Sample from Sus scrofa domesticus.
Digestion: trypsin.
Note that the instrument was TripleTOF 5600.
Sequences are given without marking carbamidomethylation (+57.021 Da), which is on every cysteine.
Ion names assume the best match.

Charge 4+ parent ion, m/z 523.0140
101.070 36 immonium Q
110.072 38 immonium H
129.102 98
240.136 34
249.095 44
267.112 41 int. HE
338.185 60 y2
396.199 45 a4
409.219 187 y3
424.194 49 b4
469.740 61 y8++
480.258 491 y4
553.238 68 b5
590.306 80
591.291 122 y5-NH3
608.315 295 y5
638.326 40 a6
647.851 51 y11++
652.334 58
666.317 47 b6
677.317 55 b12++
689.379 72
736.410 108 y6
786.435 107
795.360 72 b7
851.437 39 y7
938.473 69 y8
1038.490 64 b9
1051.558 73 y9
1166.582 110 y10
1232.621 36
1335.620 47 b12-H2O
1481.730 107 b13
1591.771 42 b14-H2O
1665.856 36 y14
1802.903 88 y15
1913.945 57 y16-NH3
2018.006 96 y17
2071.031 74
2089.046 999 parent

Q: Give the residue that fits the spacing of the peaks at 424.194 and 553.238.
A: gap=129.044; residue=glutamate (E); residue mass=129.043

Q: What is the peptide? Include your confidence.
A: ASQHELEKDLSDKQAAYR, 99%

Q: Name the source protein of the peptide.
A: Tektin (TEKT3, F1SDE8), residues 249 to 266; the same sequence is also encoded elsewhere (other genes: 2).